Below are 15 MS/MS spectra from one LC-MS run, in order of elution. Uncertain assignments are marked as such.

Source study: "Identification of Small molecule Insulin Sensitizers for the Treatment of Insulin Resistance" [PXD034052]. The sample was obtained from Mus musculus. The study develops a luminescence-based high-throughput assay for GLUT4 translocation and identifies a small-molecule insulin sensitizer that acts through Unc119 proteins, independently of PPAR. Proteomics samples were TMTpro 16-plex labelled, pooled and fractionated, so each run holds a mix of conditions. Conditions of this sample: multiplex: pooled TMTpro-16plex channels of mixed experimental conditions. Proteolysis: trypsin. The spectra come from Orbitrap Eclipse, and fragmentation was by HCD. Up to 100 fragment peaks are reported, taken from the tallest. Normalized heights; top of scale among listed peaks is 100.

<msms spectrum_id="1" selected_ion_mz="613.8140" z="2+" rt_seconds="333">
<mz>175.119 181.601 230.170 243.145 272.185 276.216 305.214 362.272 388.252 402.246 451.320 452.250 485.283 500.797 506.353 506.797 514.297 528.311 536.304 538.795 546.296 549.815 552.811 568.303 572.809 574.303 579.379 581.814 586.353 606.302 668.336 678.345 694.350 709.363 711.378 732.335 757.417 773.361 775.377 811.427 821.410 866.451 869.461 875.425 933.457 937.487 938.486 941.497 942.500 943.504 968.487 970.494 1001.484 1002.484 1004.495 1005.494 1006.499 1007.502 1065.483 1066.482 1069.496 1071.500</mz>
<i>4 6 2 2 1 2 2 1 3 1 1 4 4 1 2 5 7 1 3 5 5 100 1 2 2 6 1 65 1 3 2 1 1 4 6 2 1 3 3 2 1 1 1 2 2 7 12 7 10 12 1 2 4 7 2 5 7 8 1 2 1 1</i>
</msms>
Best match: (tmtpro)-M(ox)PEM(ox)NIR - 90%
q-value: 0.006
Precursor neutral mass: 1225.613 Da
Order taken from the database: P2-E3, N5-I6
Ion assignments:
y1	175.119
cleaved tag	305.214
y3	402.246
b1	452.250
y4-CH4SO	485.283
parent-CH4SO^2+	581.814
b3	678.345
y6-CH4SO	711.378
y6	775.377
b5-CH4SO	875.425

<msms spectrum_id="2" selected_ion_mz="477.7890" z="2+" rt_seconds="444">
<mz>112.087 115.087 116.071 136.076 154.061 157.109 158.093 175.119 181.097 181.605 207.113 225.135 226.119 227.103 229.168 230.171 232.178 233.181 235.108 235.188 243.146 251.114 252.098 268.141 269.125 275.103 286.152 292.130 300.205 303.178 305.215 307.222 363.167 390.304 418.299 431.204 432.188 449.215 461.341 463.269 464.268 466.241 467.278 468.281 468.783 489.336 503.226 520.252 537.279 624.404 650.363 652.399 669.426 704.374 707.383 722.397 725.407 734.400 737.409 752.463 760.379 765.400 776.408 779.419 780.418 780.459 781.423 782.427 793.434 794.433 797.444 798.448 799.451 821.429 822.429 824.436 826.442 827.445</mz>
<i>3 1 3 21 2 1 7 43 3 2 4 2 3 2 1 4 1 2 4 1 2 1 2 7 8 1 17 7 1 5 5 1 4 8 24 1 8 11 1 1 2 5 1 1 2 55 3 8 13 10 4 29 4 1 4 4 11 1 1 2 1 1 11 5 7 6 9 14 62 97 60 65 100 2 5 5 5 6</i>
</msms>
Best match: unidentified
Precursor neutral mass: 953.563 Da

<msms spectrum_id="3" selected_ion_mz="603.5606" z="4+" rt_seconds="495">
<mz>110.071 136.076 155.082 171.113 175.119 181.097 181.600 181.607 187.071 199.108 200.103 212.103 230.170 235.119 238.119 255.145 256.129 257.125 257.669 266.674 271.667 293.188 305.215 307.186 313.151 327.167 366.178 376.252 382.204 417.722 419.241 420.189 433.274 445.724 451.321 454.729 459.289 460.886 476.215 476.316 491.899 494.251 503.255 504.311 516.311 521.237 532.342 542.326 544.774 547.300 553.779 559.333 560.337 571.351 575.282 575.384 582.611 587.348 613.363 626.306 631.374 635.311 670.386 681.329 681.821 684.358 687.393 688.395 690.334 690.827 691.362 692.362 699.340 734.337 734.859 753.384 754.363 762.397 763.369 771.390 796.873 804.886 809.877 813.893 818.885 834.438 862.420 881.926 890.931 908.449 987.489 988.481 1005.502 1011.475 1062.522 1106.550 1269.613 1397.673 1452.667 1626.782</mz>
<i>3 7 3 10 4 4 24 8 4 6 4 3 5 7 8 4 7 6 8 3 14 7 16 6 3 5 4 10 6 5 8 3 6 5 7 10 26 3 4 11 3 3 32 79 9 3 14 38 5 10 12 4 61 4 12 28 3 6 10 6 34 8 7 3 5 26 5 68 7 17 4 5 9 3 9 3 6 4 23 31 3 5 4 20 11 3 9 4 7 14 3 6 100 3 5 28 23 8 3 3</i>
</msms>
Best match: not identified
Precursor neutral mass: 2410.213 Da

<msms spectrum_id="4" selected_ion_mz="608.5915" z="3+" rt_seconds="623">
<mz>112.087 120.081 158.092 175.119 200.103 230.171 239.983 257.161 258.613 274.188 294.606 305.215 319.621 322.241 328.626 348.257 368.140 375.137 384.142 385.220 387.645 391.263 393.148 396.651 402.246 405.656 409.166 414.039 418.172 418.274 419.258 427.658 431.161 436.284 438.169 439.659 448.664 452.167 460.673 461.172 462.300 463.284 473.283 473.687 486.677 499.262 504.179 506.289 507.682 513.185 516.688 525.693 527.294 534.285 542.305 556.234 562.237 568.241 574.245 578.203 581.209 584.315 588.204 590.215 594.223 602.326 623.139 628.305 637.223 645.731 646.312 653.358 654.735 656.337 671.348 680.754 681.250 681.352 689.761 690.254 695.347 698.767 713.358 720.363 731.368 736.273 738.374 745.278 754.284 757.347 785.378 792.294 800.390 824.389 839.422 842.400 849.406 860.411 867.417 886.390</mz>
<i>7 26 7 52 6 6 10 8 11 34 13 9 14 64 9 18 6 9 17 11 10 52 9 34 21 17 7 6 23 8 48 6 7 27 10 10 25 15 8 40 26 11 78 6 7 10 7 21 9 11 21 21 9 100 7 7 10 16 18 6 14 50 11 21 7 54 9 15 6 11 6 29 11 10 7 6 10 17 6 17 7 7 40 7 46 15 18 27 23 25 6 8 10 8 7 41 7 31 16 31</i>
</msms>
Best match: not identified
Precursor neutral mass: 1822.753 Da

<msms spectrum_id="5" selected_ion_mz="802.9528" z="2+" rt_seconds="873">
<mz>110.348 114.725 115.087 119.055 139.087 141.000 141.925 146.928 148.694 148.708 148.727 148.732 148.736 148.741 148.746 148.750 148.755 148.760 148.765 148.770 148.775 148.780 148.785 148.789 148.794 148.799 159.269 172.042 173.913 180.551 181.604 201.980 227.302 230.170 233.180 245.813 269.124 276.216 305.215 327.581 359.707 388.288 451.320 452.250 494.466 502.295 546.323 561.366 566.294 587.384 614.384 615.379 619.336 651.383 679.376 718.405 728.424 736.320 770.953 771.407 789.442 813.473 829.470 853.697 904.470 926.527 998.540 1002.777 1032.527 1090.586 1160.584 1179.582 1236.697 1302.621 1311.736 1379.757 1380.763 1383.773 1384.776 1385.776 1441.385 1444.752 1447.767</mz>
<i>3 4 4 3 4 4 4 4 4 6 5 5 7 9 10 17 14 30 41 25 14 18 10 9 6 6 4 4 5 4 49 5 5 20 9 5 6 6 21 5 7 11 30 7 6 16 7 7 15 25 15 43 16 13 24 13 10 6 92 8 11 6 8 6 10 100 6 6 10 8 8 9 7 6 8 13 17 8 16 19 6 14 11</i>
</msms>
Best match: not identified
Precursor neutral mass: 1603.891 Da

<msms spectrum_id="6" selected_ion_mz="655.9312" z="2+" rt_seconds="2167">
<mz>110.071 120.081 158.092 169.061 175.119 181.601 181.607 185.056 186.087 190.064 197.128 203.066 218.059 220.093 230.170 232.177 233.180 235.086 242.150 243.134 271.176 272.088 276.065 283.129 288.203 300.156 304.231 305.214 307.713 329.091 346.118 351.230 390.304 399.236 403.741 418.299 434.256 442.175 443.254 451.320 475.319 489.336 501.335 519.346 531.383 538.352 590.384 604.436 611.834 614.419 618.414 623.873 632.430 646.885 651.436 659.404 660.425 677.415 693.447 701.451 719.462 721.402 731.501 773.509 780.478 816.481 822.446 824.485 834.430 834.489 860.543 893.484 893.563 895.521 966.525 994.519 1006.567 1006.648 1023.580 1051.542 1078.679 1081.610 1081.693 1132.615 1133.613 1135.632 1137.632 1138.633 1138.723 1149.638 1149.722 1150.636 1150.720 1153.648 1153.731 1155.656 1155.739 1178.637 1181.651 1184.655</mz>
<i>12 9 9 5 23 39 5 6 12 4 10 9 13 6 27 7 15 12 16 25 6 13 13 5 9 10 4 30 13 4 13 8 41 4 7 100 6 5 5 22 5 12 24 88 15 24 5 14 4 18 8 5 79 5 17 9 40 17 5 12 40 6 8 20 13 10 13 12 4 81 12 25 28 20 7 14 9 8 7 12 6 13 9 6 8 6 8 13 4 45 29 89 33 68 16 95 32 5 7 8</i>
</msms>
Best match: no reliable match
Precursor neutral mass: 1309.848 Da

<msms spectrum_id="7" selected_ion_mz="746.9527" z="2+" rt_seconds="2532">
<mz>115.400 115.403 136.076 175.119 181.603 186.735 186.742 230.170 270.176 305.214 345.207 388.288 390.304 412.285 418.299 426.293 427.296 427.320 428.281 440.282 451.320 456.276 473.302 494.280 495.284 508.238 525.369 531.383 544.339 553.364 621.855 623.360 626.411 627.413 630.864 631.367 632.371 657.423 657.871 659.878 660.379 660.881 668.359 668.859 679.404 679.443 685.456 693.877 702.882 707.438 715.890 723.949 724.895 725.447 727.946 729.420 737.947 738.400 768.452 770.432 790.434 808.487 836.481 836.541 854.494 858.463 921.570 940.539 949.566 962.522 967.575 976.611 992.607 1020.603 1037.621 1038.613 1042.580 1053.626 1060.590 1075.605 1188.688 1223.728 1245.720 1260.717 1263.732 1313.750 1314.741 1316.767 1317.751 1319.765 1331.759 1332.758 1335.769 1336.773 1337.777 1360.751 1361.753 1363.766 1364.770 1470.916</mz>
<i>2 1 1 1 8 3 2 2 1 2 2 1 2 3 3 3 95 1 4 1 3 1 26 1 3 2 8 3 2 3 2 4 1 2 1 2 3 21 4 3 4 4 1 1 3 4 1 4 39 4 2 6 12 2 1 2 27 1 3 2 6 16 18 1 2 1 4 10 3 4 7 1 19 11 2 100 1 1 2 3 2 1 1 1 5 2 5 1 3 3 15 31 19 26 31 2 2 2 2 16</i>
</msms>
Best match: no peptide assigned
Precursor neutral mass: 1491.891 Da

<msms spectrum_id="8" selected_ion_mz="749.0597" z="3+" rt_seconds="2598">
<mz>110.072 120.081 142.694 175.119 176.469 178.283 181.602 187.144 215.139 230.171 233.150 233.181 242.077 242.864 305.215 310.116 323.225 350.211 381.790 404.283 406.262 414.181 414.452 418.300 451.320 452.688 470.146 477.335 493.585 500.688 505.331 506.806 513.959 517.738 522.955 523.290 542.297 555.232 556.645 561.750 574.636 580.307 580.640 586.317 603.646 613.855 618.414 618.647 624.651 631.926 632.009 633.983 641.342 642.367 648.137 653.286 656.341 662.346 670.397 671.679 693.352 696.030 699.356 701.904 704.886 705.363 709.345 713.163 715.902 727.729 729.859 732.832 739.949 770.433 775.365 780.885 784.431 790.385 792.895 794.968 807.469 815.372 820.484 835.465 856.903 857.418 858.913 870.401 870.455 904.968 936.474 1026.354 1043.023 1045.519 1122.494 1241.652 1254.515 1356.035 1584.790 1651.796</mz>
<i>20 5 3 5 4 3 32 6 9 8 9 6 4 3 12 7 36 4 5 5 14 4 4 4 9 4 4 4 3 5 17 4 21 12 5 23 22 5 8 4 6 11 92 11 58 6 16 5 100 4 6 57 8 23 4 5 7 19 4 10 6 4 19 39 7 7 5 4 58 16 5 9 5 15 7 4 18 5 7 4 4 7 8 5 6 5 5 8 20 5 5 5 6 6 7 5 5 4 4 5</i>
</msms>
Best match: unknown
Precursor neutral mass: 2244.157 Da

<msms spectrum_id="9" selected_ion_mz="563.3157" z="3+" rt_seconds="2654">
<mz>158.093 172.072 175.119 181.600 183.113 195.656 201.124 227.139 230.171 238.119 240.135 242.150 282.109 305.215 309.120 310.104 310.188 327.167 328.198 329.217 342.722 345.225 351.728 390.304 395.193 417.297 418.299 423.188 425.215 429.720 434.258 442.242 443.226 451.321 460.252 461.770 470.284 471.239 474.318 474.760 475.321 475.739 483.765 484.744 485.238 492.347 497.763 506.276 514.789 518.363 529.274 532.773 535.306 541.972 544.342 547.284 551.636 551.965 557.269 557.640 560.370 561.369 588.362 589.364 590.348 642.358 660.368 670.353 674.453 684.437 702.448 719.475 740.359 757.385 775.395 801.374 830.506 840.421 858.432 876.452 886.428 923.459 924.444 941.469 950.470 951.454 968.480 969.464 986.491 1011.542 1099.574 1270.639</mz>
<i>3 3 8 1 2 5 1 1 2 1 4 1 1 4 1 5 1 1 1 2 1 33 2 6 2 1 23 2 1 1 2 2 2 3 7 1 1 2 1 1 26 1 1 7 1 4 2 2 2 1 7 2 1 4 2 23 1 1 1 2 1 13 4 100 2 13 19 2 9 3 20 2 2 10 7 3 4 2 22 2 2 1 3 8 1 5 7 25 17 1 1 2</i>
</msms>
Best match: unassigned
Precursor neutral mass: 1686.925 Da

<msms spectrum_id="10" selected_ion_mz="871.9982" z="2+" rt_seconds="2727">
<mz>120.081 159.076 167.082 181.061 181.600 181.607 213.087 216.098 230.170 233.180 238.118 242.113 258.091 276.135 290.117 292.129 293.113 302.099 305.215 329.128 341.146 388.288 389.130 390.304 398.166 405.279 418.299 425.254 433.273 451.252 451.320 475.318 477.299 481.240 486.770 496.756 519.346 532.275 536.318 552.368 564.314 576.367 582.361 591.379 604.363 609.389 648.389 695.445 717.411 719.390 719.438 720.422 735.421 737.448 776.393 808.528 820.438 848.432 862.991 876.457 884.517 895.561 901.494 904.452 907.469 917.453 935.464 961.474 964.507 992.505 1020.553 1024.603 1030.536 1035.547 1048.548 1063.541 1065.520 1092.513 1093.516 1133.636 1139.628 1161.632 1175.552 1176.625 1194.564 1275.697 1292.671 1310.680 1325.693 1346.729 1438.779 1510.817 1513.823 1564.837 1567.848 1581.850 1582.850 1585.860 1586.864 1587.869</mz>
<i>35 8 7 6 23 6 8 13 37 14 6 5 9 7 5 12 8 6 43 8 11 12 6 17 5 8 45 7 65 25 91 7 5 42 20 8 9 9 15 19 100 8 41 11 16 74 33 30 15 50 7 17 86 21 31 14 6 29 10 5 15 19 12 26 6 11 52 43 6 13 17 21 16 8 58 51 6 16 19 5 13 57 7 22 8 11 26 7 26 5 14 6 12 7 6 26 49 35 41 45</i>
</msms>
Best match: (tmtpro)-LGEDESLLMK(tmtpro) - 99%
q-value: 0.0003
Precursor neutral mass: 1741.982 Da
Order taken from the database: none
Ion assignments:
GED internal	302.099
cleaved tag	305.215
a1	390.304
b1	418.299
y1	451.320
b2	475.318
a3	576.367
y2	582.361
b3	604.363
y3	695.445
b4	719.390
y4	808.528
a5	820.438
b5	848.432
parent-H2O^2+	862.991
y5	895.561
a6	907.469
b6-H2O	917.453
b6	935.464
a7	1020.553
y6	1024.603
b7-H2O	1030.536
b7	1048.548
a8	1133.636
y7	1139.628
b8	1161.632
b9	1292.671
y9	1325.693

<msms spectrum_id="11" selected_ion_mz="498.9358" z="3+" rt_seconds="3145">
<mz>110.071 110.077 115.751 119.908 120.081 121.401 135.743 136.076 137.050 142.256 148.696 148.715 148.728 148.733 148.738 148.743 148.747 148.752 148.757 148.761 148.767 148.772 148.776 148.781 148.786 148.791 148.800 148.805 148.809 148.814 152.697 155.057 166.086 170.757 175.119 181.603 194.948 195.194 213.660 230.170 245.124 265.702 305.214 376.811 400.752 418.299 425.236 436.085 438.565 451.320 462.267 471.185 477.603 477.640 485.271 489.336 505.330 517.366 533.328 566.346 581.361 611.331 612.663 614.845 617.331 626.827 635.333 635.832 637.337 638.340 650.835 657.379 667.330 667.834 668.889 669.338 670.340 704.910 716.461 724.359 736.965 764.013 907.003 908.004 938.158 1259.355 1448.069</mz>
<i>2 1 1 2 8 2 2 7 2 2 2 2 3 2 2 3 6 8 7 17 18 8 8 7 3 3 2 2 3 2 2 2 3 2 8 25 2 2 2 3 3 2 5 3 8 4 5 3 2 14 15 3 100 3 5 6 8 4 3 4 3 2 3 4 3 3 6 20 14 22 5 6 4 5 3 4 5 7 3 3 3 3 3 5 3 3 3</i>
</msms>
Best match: unknown
Precursor neutral mass: 1493.786 Da

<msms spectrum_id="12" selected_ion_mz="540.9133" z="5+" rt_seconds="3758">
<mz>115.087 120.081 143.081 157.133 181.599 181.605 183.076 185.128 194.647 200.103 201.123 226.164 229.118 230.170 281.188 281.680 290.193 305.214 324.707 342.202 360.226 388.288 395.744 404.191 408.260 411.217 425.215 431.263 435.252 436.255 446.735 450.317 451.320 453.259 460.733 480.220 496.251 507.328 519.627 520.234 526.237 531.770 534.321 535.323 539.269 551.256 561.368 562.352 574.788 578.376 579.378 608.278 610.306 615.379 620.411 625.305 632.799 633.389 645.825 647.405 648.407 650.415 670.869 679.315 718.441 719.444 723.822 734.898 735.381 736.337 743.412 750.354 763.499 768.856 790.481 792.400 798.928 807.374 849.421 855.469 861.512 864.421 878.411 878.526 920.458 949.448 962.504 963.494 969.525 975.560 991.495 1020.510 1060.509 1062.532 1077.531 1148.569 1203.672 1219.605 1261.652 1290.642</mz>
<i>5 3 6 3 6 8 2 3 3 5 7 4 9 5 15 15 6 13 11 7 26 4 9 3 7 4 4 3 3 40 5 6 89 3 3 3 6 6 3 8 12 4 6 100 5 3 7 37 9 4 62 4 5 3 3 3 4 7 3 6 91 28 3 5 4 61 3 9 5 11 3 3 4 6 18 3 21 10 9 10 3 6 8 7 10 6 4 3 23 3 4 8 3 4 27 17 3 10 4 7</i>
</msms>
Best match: (tmtpro)-MVLAAAGGVEHQQLLDLAQK(tmtpro) - 99%
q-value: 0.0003
Precursor neutral mass: 2699.530 Da
Order taken from the database: V9-E10
Ion assignments:
AA-CO internal	115.087
AA internal	143.081
LA-CO internal	157.133
LA internal	185.128
AQ internal	200.103
VE-CO internal	201.123
y1^2+	226.164
VE internal	229.118
y2-NH3^2+	281.680
y2^2+	290.193
cleaved tag	305.214
LLD internal	342.202
a1	408.260
b1	436.255
y1	451.320
a2	507.328
b2	535.323
y2-H2O	561.368
y2-NH3	562.352
y2	579.378
a3	620.411
y3-NH3	633.389
b3	648.407
y3	650.415
b11^2+	670.869
b4	719.444
b12^2+	734.898
y4	763.499
b5	790.481
b13^2+	798.928
b14^2+	855.469
b6	861.512
y5	878.526
b16^2+	969.525
b8	975.560
b10	1203.672

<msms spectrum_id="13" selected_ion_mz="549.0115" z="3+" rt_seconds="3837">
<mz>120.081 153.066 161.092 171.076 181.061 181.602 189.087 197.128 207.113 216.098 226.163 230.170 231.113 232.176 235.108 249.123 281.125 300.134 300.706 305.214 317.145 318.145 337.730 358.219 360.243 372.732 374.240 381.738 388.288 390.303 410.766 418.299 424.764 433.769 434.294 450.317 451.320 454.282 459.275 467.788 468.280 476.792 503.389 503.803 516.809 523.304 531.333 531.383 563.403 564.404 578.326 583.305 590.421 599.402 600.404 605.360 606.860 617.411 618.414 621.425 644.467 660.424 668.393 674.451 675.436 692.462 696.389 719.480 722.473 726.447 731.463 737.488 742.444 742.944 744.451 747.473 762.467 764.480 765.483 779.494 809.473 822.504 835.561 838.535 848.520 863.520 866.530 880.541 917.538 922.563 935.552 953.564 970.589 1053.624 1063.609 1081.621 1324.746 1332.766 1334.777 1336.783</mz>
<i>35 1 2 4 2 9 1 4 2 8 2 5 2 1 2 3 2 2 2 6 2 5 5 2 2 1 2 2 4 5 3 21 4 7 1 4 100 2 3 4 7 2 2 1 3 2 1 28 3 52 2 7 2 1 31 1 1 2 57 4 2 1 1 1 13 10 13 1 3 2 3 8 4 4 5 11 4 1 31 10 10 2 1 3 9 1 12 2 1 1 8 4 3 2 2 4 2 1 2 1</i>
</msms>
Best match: (tmtpro)-LLSFTSQLK(tmtpro) - 99%
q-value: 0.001
Precursor neutral mass: 1644.013 Da
Order taken from the database: none
Ion assignments:
immonium F	120.081
TS-CO internal	161.092
TS-H2O internal	171.076
TS internal	189.087
SF-CO internal	207.113
SQ internal	216.098
y1^2+	226.163
FT-H2O internal	231.113
SF internal	235.108
FT internal	249.123
cleaved tag	305.214
TSQ internal	317.145
y4-NH3^2+	381.738
a1	390.303
b1	418.299
y1-NH3	434.294
y1	451.320
a2	503.389
b2	531.383
y2	564.404
a3	590.421
b3-H2O	600.404
y8-H2O^2+	605.360
b3	618.414
y3-H2O	674.451
y3-NH3	675.436
y3	692.462
a4	737.488
b4-H2O	747.473
y4-NH3	762.467
b4	765.483
y4	779.494
a5	838.535
b5-H2O	848.520
y5-NH3	863.520
b5	866.530
y5	880.541
b6-H2O	935.552
b6	953.564
a7	1053.624
b7-H2O	1063.609
b7	1081.621

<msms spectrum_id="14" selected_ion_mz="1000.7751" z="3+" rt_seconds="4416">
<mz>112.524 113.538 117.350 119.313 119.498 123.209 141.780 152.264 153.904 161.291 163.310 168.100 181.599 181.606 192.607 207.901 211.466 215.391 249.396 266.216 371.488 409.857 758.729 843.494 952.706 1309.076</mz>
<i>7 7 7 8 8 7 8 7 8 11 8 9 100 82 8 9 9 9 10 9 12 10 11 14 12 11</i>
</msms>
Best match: unidentified
Precursor neutral mass: 2999.303 Da

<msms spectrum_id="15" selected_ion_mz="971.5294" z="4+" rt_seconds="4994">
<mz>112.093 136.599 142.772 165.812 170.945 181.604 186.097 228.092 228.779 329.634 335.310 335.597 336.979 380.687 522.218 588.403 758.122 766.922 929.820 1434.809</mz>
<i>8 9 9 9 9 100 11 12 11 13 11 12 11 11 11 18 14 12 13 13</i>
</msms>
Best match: no reliable match
Precursor neutral mass: 3882.088 Da